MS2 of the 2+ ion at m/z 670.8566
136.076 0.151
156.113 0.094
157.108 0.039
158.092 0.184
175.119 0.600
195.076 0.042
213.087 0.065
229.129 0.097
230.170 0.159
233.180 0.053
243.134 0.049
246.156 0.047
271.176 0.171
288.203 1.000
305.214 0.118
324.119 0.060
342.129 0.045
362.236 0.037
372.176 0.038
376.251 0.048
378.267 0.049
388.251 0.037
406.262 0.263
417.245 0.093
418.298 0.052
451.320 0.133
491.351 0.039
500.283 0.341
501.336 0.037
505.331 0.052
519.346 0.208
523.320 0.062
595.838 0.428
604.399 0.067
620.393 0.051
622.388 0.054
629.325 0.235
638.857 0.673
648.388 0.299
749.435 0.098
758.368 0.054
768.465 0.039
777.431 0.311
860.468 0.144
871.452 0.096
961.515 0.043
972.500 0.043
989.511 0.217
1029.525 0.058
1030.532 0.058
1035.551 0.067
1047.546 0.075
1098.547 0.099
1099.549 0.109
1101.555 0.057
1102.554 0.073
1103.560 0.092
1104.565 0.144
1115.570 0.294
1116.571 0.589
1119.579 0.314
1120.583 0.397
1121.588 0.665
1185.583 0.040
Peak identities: [(175.119, "y(1) +R"), (288.203, "y(2) +L"), (417.245, "y(3) +E"), (406.262, "b(1) +[TMTpro]-T"), (519.346, "b(2) +L"), (648.388, "b(3) +E"), (777.431, "b(4) +E"), (157.108, "y(1)-H2O"), (158.092, "y(1)-NH3"), (271.176, "y(2)-NH3"), (500.283, "y(4)-CH4SO"), (629.325, "y(5)-CH4SO"), (758.368, "y(6)-CH4SO"), (871.452, "y(7)-CH4SO"), (501.336, "b(2)-H2O"), (860.468, "b(5)-CH4SO"), (989.511, "b(6)-CH4SO"), (378.267, "a(1)"), (491.351, "a(2)"), (620.393, "a(3)"), (749.435, "a(4)"), (638.857, "precursor-CH4SO 2+"), (372.176, "int(LEE)"), (305.214, "cleaved tag")]
Best hit: [TMTpro]-TLEEM[Oxidation]ELR 99%
Modifications: a TMTpro tag on the N-terminus and oxidation on M5 | Formula: C50[13C]7H98N12[15N]2O20S | Monoisotopic mass: 1339.6978 Da | Error: +0.6 ppm | Matched intensity: 51% | Bonds covered: 7 of 7 | Order not fixed by the main ion series: none

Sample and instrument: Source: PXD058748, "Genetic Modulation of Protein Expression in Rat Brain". The sample was taken from Rattus norvegicus. Recorded for this sample: material: whole brain. Protease: trypsin. The measurements used Orbitrap Fusion as the mass spectrometer and HCD for fragmentation.